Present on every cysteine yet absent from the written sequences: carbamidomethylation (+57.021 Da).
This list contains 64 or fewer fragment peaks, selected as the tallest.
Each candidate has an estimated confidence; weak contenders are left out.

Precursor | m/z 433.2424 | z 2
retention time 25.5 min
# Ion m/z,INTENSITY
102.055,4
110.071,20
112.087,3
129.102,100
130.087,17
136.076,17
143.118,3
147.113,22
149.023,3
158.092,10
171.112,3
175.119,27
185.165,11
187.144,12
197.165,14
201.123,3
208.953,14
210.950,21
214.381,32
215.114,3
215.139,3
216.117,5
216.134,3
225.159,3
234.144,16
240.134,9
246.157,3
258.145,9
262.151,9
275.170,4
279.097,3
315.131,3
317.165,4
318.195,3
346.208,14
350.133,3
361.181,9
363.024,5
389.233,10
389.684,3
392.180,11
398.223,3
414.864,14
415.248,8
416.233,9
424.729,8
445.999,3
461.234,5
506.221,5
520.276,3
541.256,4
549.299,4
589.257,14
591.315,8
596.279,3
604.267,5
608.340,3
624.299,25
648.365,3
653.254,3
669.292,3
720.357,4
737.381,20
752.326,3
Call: KLYDAQK (99%)
Mods: none; Elemental formula: C39H64N10O12; Monoisotopic mass: 864.4705 Da; Mass error: -0.3 ppm; Matched intensity: 44%
What each peak is: 129.102 = y1-H2O, 130.087 = y1-NH3, 136.076 = imm(Y), 147.113 = y1, 225.159 = b2-NH3, 258.145 = y2-NH3, 275.170 = y2, 315.131 = int(DAQ), 346.208 = y3, 350.133 = int(YDA), 392.180 = int(LYD), 424.729 = parent-NH3^2, 461.234 = y4, 520.276 = b4, 591.315 = b5, 624.299 = y5, 720.357 = y6-NH3, 737.381 = y6

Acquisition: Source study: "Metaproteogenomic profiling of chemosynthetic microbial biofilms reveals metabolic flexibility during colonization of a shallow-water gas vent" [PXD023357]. Sample conditions: organism: microbial mat metagenome (Epsilon- and Gammaproteobacteria); material: filamentous microbial biofilm; setting: shallow-water marine gas vent, about 3 m depth; extract: total protein, Laemmli buffer and urea, in-gel trypsin digest; method: label-free nanoLC-MS/MS, C18, Q Exactive HF, data-dependent acquisition. The proteins were cleaved with trypsin.